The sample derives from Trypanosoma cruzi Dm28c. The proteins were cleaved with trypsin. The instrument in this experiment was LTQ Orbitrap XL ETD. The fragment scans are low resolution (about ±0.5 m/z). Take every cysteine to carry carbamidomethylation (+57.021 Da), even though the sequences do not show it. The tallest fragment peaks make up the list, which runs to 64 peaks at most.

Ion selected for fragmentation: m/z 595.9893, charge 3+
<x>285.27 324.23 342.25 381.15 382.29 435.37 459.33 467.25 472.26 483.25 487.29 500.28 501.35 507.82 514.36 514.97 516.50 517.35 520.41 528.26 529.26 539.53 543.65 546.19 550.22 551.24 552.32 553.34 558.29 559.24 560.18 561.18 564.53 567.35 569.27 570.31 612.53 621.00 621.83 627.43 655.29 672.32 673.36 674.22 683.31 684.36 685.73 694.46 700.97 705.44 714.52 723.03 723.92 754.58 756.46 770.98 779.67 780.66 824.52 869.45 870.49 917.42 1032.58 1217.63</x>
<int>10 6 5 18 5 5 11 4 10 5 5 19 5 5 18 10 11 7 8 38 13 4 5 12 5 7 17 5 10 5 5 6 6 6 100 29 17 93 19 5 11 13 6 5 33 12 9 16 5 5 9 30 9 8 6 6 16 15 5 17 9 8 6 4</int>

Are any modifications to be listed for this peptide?
The answer is no.

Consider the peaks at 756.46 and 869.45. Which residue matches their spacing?
The gap comes to 112.99. The residue that fits is leucine or isoleucine (L/I), residue mass 113.08.

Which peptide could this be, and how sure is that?
1. EVLGFPLIYANPPEAR	confident, 99%

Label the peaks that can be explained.
mz,ion
285.27,y5++
324.23,b3-H2O+
381.15,b4-H2O+
382.29,b4-H2O+ isotope
435.37,b8++
459.33,y8++
472.26,y4+
528.26,b5-H2O+
529.26,b5-H2O+ isotope
546.19,b5+
551.24,y5-H2O+
552.32,b10++ or y5-NH3+
569.27,y5+
570.31,y5+ isotope
621.00,y11++
683.31,y6+
684.36,y6+ isotope
694.46,y12++
723.03,y13++
756.46,b7+
779.67,y14++
869.45,b8+
870.49,b8+ isotope
917.42,y8+
1032.58,b9+
1217.63,b11+

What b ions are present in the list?
b5, b7, b8, b9 and b11.

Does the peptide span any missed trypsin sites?
Missed sites: 0.

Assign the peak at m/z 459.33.
Identity of m/z 459.33: y8++ - the last 8 residues (YANPPEAR), charge 2+.

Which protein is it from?
FLA1-binding protein (TCDM_03241, V5B409), residues 451 to 466.